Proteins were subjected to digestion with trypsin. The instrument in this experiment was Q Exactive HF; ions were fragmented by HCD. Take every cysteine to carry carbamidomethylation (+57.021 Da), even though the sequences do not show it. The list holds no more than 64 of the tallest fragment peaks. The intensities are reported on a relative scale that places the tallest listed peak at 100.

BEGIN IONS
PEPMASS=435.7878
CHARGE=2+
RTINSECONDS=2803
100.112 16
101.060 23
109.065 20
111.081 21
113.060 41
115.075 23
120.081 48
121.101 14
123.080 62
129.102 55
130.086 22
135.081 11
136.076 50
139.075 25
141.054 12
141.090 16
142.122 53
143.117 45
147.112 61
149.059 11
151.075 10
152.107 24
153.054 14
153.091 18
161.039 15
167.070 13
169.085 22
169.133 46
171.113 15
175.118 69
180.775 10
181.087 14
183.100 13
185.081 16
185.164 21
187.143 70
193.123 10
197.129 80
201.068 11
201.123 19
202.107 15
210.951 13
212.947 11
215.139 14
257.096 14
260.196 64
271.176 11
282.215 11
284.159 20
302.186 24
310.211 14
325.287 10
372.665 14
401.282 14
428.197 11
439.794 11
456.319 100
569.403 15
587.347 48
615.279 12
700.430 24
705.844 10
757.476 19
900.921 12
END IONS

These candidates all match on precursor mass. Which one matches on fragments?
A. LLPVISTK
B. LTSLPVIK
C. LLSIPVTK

B, which is LTSLPVIK. Matched b and y ions by option: 2 for A, 6 for B and 2 for C.

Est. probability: 0.99
Peak identities:
- 147.112: y1 +K
- 260.196: y2 +I
- 456.319: y4 +PV
- 569.403: y5 +L
- 757.476: y7 +TS
- 215.139: b2 +LT
- 129.102: y1-H2O
- 130.086: y1-NH3
- 197.129: b2-H2O
- 284.159: b3-H2O
- 187.143: a2
- 310.211: int. LPV